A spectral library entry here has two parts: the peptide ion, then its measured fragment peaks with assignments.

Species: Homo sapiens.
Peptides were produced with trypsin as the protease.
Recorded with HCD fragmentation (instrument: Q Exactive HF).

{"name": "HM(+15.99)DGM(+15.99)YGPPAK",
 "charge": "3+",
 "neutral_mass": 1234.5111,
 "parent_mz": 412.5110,
 "MZ": [147.11, 155.08, 156.08, 158.52, 162.73, 166.06, 167.09, 169.10, 175.12, 178.06, 179.52, 187.11, 195.09, 195.11, 199.11, 211.11, 213.14, 213.17, 213.19, 218.15, 226.15, 227.10, 244.16, 252.13, 257.16, 274.19, 278.12, 284.16, 302.84, 306.13, 315.20, 324.13, 338.13, 380.64, 390.21, 392.24, 393.15, 394.25, 395.70, 400.13, 404.64, 406.18, 424.19, 440.44, 441.22, 457.15, 467.86, 469.28, 502.30, 517.20, 540.19, 541.18, 553.24, 569.32, 604.18, 631.34, 1089.10],
 "y": [0.23, 0.10, 0.09, 0.08, 0.05, 0.06, 0.27, 0.07, 0.26, 0.18, 0.06, 0.08, 0.73, 0.08, 0.14, 0.06, 0.11, 0.46, 0.28, 0.08, 0.09, 0.20, 0.33, 0.07, 0.07, 1.00, 0.07, 0.08, 0.08, 0.13, 0.26, 0.15, 0.07, 0.08, 0.09, 0.06, 0.08, 0.07, 0.07, 0.11, 0.07, 0.08, 0.07, 0.07, 0.09, 0.44, 0.06, 0.13, 0.08, 0.11, 0.14, 0.09, 0.07, 0.13, 0.24, 0.41, 0.08],
 "label": ["y1", "", "", "", "", "", "", "", "", "", "", "", "", "", "", "", "", "", "", "y2", "", "", "", "", "", "", "", "", "", "", "y3", "", "", "", "", "", "b4-64", "y4-18", "", "b3", "", "", "", "", "", "b4", "", "y5", "", "", "b5-64", "", "", "", "b5", "", ""]}
Probability correct: 99%